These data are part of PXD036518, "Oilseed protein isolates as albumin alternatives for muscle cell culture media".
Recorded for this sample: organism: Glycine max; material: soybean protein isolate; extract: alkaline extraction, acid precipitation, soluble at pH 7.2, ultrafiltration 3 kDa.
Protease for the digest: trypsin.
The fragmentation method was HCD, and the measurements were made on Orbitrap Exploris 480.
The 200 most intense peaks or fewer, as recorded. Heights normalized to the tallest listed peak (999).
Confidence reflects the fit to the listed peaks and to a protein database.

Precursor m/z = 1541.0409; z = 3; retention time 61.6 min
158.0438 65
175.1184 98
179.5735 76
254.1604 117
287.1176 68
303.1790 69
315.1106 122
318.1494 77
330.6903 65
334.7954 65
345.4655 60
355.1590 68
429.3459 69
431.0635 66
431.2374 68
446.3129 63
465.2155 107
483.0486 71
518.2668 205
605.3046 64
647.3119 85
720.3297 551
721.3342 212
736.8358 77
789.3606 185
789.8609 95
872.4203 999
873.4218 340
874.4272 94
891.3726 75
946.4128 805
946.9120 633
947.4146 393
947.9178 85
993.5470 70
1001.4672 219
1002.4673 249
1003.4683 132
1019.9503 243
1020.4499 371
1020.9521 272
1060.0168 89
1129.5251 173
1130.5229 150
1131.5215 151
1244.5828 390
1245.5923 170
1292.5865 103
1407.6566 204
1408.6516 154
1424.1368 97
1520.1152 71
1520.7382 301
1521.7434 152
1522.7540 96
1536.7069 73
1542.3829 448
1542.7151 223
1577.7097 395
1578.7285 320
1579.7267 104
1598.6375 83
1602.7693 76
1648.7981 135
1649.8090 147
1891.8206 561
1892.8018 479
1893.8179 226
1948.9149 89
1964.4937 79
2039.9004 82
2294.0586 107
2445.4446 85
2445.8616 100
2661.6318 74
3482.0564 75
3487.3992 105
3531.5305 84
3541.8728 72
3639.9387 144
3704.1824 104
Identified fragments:
| m/z | ion |
|---|---|
| 175.1184 | y1 |
| 303.1790 | y2 |
| 431.2374 | y3 |
| 518.2668 | y4 |
| 647.3119 | y5 |
| 872.4203 | y7 |
| 1001.4672 | y8 |
| 1129.5251 | y9 |
| 1292.5865 | y10 |
| 1577.7097 | y13 |
| 789.3606 | y13 2+ |
| 1891.8206 | y16 |
| 946.4128 | y16 2+ |
| 1019.9503 | y17 2+ |
| 254.1604 | b2 |
| 605.3046 | b5 |
| 720.3297 | b6 |
| 1002.4673 | b9 |
| 1131.5215 | b10 |
| 1244.5828 | b11 |
| 1407.6566 | b12 |
| 1520.7382 | b13 |
| 1648.7981 | b14 |
| 1948.9149 | b17 |
| 1060.0168 | b19 2+ |
| 315.1106 | int. PGC[Carbamidomethyl] |
| 318.1494 | int. GM[Oxidation]I |
| 355.1590 | int. PQE |
| 465.2155 | int. IFGM[Oxidation] |
| 721.3342 | b6 iso1 |
| 789.8609 | y13 2+ iso1 |
| 873.4218 | y7 iso1 |
| 874.4272 | y7 iso2 |
| 946.9120 | y16 2+ iso1 |
| 947.4146 | y16 2+ iso2 |
| 947.9178 | y16 2+ iso3 |
| 1003.4683 | b9 iso1 |
| 1020.4499 | y17 2+ iso1 |
| 1020.9521 | y17 2+ iso2 |
| 1130.5229 | y9 iso1 |
| 1245.5923 | b11 iso1 |
| 1408.6516 | b12 iso1 |
| 1521.7434 | b13 iso1 |
| 1522.7540 | b13 iso2 |
| 1649.8090 | b14 iso1 |
Shortlist:
  RPSYTN[Deamidated]GPQEIYIQQGN[Deamidated]GIFGM[Oxidation]IFPGC[Carbamidomethyl]PSTYQEPQESQQR, 85%
  RPSYTN[Deamidated]GPQEIYIQQGNGIFGM[Oxidation]IFPGC[Carbamidomethyl]PSTYQEPQESQQR selected as M+1, 5%
Calculated mass: 4620.0962 Da
Share of listed intensity explained: 71%
Bond coverage: 23 of 39
Protein: Glycinin G2 (GY2, P04405)
Taxon: Glycine max